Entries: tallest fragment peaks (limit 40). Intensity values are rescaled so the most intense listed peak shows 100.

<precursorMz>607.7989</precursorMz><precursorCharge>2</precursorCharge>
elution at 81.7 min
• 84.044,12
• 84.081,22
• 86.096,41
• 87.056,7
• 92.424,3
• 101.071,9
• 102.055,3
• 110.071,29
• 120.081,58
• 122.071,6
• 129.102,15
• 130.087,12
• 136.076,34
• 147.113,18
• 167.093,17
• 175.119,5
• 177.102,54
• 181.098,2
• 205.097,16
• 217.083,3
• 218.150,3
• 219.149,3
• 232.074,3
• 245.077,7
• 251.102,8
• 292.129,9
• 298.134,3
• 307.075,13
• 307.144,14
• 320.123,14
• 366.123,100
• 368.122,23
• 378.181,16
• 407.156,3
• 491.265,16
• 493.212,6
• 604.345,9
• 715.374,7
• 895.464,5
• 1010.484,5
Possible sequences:
1) GFDYQILAC[Carbamidomethyl]K (65%)
2) GFDYQIIAC[Carbamidomethyl]K (35%)
Mass alone cannot separate the I and L versions.
Identified fragments, taking the likeliest candidate: [(84.04, "Q-NH3 immonium"), (84.08, "K-NH3 immonium"), (86.10, "L/I immonium"), (101.07, "Q immonium"), (120.08, "F immonium"), (129.10, "y(1)-H2O"), (130.09, "y(1)-NH3"), (136.08, "Y immonium"), (147.11, "y(1)"), (177.10, "a(2)"), (205.10, "b(2)"), (232.07, "internal AC[Carbamidomethyl]"), (292.13, "a(3)"), (307.14, "y(2)"), (320.12, "b(3)"), (378.18, "y(3)"), (407.16, "internal DYQ"), (491.27, "y(4)"), (604.35, "y(5)"), (715.37, "y(6)-NH3"), (895.46, "y(7)")]

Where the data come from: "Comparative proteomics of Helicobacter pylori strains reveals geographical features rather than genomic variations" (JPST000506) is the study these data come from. Sample details: organism: Helicobacter pylori. The sample was digested using trypsin.